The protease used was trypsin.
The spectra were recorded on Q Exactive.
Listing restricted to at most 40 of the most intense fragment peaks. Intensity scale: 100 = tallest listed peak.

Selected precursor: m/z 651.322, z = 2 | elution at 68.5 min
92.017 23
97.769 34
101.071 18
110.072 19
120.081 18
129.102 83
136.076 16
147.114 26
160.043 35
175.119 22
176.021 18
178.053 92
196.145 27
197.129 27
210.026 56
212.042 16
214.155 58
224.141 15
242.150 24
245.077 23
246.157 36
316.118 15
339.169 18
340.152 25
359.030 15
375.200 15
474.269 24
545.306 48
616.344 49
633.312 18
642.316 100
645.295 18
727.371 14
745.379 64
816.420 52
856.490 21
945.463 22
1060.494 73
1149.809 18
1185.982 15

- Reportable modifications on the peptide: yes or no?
  No, there is none to report.

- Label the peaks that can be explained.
  175.12 y1 +R, 246.16 y2 +A, 375.20 y3 +E, 474.27 y4 +V, 545.31 y5 +A, 616.34 y6 +A, 745.38 y7 +E, 816.42 y8 +A, 945.46 y9 +E, 1060.49 y10 +D, 242.15 b2 +QL, 727.37 y7-H2O, 224.14 b2-H2O, 339.17 b3-H2O, 340.15 b3-NH3, 101.07 a1, 214.16 a2, 642.32 prec-H2O^2+, 245.08 internal DE

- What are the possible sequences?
  QLDEAEAAVEAR (prob. 99%)

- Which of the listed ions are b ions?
  b2.